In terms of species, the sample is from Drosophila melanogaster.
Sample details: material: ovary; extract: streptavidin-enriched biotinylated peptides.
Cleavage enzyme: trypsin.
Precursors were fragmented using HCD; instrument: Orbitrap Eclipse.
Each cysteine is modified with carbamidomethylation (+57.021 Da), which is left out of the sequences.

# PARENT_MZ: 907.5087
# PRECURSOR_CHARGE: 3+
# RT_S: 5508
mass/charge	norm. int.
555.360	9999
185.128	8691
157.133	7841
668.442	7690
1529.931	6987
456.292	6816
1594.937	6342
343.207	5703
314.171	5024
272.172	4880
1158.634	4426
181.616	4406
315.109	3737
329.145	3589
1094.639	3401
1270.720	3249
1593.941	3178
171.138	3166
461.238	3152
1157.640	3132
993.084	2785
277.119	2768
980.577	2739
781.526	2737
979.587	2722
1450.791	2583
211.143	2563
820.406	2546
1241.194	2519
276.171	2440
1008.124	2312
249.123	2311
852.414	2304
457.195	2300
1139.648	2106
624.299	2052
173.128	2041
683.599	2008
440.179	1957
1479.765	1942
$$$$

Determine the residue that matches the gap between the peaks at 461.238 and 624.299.
gap=163.061; residue=tyrosine (Y); residue mass=163.063

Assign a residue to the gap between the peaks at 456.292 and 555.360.
It works out to 99.068, which fits valine (V) (residue mass 99.068).

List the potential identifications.
AIEFYLDFKPLLLNDM[+15.9949]LLVLAPR
Confidence in the match: high, 99%

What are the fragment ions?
{"a2": 157.133, "b2": 185.128, "internal-PL": 211.143, "internal-EF-CO": 249.123, "y2": 272.172, "internal-FK": 276.171, "internal-EF": 277.119, "b3": 314.171, "y3": 343.207, "internal-EFY": 440.179, "y4": 456.292, "b4": 461.238, "y5": 555.360, "b5": 624.299, "y6": 668.442, "y7": 781.526, "b7": 852.414, "y9-CH4SO": 979.587, "y10": 1157.640, "y10 isotope": 1158.634, "y11": 1270.720, "b12": 1450.791, "y14-CH4SO": 1529.931, "y14": 1593.941}

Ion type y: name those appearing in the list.
y2, y3, y4, y5, y6, y7, y10, y11 and y14.

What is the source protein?
Clathrin heavy chain (Chc, P29742), residues 1408 to 1430.